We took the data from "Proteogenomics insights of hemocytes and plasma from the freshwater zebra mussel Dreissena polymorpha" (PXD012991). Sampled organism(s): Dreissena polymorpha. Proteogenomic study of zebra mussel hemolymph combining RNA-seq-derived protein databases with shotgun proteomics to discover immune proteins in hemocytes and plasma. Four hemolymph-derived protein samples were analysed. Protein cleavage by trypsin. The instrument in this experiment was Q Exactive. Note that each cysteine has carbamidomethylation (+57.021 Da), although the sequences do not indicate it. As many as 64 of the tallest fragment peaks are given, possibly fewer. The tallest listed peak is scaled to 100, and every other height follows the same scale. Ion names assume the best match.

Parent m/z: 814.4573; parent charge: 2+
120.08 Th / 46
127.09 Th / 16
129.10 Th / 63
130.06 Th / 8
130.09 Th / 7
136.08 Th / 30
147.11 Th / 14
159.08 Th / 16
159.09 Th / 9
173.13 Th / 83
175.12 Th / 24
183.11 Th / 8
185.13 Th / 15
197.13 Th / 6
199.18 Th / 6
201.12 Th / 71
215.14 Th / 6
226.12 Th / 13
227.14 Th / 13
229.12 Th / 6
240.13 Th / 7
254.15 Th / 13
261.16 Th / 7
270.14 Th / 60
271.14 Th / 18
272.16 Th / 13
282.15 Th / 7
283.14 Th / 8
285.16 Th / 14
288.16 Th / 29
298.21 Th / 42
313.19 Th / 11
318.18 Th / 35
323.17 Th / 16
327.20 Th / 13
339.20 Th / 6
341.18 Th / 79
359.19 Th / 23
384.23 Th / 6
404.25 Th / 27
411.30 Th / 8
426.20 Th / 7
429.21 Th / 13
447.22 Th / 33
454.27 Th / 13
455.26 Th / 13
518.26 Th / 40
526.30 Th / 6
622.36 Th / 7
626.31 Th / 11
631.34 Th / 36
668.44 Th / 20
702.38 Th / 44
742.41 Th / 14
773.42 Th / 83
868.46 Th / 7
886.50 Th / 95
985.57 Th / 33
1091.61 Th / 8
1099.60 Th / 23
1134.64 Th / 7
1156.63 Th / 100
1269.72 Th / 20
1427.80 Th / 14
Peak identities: 147.11 [y1 +K], 261.16 [y2 +N], 318.18 [y3 +G], 447.22 [y4 +E], 518.26 [y5 +A], 631.34 [y6 +L], 702.38 [y7 +A], 773.42 [y8 +A], 886.50 [y9 +I], 985.57 [y10 +V], 1099.60 [y11 +N], 1156.63 [y12 +G], 1269.72 [y13 +L], 1427.80 [y15 +SA], 201.12 [b2 +SL], 288.16 [b3 +S], 359.19 [b4 +A], 742.41 [b8], 129.10 [y1-H2O], 130.09 [y1-NH3], 429.21 [y4-H2O], 183.11 [b2-H2O], 270.14 [b3-H2O], 341.18 [b4-H2O], 454.27 [b5-H2O], 626.31 [b7-NH3], 173.13 [a2], 159.08 [SA internal], 185.13 [AL internal], 254.15 [LSA-H2O internal], 271.14 [GNV internal], 272.16 [LSA internal], 285.16 [LGN internal], 327.20 [NVI internal], 384.23 [LGNV internal]
Peptide call: SLSALGNVIAALAEGNK
How sure: confident
Modified residues: none; Theoretical neutral mass: 1626.8941 Da; Precursor mass error: +3.7 ppm; Share of listed intensity explained: 75%; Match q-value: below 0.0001; From protein: Kinesin-like protein (DPMN_149554, A0A9D4FG70); Protein positions: 269-285; Organism: Dreissena polymorpha; Measured neutral mass: 1626.900 Da; Residues whose order the peaks leave open: S1-L2